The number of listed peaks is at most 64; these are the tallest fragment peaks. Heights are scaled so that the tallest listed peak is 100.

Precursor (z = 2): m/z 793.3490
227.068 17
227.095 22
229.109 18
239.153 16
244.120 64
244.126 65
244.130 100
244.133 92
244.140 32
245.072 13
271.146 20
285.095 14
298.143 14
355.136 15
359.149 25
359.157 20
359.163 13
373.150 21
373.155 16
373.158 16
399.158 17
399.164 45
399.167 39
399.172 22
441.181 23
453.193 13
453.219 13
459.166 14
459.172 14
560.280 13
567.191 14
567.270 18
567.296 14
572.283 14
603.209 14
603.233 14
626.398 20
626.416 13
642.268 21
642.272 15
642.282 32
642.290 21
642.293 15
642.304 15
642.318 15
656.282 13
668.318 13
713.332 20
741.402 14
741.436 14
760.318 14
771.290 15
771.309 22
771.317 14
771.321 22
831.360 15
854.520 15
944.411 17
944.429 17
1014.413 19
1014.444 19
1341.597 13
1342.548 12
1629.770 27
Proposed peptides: {"EDVDLPCTAPWDPQ": 0.99}
Precursor error: +4.3 ppm; Explained intensity: 26%; Backbone bonds with an ion: 7 of 13; Taxon: Homo sapiens; Precursor neutral mass: 1584.683 Da; Order not fixed by the main ion series: E1-D2, V3-D4, P6-T8, P10-W11, P13-Q14
Fragment annotation: 227.068 is b2-18, 227.095 is y2-17, 244.130 is y2, 245.072 is b2, 359.157 is y3, 373.155 is int. PCTA, 399.167 is int. PWD, 459.172 is b4, 642.290 is y5, 656.282 is int. PCTAPW, 713.332 is y6, 944.411 is b9, 1014.444 is y9, 1341.597 is y12, 1342.548 is b12

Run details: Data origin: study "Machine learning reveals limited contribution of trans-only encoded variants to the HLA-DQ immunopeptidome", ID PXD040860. The sample is from Homo sapiens. Experimental condition: run type: fraction series; strain: IHW09075; material: HLA-homozygous B lymphoblastoid cells; medium: RPMI with 15% fetal bovine serum and sodium pyruvate; extract: HLA-DQ-bound peptides (SPVL3 antibody affinity eluate); fraction: RP-HPLC fraction 23. The peptides were not produced by a protease digestion step. What were the spectra measured on? TripleTOF 5600.